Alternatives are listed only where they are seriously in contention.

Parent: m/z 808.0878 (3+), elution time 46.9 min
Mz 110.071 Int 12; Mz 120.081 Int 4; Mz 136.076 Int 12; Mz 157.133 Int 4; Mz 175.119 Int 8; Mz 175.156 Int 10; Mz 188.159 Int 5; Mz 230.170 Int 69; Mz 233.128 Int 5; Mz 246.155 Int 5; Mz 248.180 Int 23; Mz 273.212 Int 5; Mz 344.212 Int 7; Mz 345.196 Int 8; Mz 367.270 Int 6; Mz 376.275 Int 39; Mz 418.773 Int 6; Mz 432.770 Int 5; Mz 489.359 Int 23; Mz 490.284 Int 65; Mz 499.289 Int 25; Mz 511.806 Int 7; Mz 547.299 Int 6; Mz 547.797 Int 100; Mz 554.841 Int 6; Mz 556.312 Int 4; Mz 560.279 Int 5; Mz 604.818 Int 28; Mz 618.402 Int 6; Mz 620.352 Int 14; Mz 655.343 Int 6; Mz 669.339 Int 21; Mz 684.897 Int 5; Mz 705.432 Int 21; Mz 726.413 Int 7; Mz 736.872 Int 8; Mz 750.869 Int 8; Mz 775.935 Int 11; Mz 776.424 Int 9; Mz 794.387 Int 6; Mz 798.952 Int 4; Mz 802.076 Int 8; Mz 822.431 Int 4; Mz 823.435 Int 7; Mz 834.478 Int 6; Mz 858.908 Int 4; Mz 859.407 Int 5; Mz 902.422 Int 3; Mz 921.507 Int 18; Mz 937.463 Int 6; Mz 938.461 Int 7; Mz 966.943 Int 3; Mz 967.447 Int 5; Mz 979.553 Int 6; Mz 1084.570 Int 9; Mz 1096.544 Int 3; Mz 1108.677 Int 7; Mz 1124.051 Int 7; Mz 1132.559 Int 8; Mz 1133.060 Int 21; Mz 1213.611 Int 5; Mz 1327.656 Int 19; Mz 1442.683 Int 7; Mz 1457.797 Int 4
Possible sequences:
1. [TMT6plex]-NK[TMT6plex]YDN[Deamidated]NEYSESEIK[TMT6plex] isolated at M+1 (confidence 0.85)
2. [TMT6plex]-NK[TMT6plex]YDNN[Deamidated]EYSESEIK[TMT6plex] isolated at M+1 (confidence 0.05)
Modified residues: a TMT 6/10/11-plex tag on the N-terminus, a TMT 6/10/11-plex tag on K2, deamidation on N5 and a TMT 6/10/11-plex tag on K14 | Elemental formula: C97[13C]12H168N21[15N]3O37 | Share of listed intensity explained: 63% | Protein: Protein DOP1 homolog PFC0245c (PFC0245c, O97239) | Taxon: Plasmodium falciparum | Observed mass: 2421.242 Da (M+1 peak) | Stretches of unproven order: K2-Y3
Assigned peaks (first sequence): b5++ = 547.797 | intact tag = 230.170 | b4++ = 490.284 | y1 = 376.275 | b6++ = 604.818 | y2 = 489.359 | y4 = 705.432 | b7++ = 669.339 | y9 = 1327.656 | y6 = 921.507 | imm(Y) = 136.076 | y7 = 1084.570 | precursor-NH3+++ = 802.076 | b8++ = 750.869 | b1 = 344.212 | y10 = 1442.683 | y5 = 834.478 | b4 = 979.553 | b9++ = 794.387 | y3 = 618.402 | b3++ = 432.770 | b10++ iso1 = 859.407 | y8 = 1213.611 | b12++ iso1 = 967.447 | b10++ = 858.908 | b11++ = 902.422 | b12++ = 966.943

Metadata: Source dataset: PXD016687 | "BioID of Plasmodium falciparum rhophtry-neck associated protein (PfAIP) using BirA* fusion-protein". The sample originates from Plasmodium falciparum. Proteins were proteolysed with trypsin.